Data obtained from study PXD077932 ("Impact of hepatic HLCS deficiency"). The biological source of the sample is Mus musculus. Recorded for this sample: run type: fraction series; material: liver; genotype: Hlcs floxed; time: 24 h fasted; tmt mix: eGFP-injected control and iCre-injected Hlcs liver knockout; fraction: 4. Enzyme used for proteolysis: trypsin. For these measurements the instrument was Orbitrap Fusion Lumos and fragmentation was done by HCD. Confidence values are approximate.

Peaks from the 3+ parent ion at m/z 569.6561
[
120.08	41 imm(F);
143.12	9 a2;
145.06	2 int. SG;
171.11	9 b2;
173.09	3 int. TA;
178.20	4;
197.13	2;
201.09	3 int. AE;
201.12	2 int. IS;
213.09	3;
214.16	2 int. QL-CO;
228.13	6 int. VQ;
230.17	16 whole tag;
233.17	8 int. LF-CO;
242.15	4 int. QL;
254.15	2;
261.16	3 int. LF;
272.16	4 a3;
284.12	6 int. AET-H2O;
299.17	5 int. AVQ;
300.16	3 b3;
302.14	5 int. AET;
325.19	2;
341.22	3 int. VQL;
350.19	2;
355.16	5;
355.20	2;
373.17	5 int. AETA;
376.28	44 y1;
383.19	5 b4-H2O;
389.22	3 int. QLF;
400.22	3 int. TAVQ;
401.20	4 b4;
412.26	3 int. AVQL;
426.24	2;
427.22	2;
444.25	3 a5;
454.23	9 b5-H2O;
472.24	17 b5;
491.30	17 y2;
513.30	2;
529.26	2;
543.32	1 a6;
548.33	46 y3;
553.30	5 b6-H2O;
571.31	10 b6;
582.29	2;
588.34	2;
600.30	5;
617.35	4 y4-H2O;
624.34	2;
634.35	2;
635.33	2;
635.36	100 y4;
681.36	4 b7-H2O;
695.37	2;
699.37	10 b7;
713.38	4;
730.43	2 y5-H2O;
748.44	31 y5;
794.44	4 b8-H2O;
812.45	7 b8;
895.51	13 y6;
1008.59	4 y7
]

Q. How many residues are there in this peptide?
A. The peptide is 14 residues long.

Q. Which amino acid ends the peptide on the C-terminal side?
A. Lysine (K)

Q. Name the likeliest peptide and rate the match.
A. VAETAVQLFISGDK[TMT6plex] - very high

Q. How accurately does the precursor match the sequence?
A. Calculation gives m/z 569.6557, hence an error of +0.7 ppm.